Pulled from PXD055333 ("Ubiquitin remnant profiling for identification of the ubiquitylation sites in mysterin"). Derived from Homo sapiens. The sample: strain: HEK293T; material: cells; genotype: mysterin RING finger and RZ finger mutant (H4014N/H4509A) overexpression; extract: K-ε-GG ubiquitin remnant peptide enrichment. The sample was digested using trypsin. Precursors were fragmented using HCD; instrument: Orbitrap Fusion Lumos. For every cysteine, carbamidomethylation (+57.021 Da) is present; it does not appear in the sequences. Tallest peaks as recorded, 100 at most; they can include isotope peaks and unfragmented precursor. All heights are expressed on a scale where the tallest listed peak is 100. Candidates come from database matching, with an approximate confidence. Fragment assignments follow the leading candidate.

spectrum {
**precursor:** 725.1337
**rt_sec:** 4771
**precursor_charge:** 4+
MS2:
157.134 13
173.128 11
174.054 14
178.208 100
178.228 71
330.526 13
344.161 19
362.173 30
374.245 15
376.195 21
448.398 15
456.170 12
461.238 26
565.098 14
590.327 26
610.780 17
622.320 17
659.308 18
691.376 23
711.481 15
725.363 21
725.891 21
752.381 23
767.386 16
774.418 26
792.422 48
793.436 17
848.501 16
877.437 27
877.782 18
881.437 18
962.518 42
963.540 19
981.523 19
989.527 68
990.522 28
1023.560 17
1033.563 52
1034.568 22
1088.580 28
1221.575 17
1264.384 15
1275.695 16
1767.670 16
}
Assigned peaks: [(376.195, "y3"), (590.327, "y5"), (691.376, "y6"), (792.422, "y7"), (962.518, "y9"), (1033.563, "y10"), (1275.695, "y11"), (752.381, "b7"), (622.320, "b16(3+)"), (774.418, "y7-H2O"), (1221.575, "b11-NH3"), (610.780, "b11-H2O(2+)"), (767.386, "b14-H2O(2+)"), (1034.568, "y10 13C")]
ID: VAIHEAMEQQTISIAK[+114.0429]AGITTTLNSR
Conf.: 90%
Precursor mass error: -0.7 ppm; Share of listed intensity explained: 33%; Backbone bonds with an ion: 8 of 25; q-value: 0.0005; Protein match: DNA replication licensing factor MCM5 (MCM5, P33992); Protein positions: 456-481; Organism: Homo sapiens; Measured neutral mass: 2896.506 Da; Stretches of unproven order: V1-M7, E8-A15, G18-I19, T22-L23, N24-R26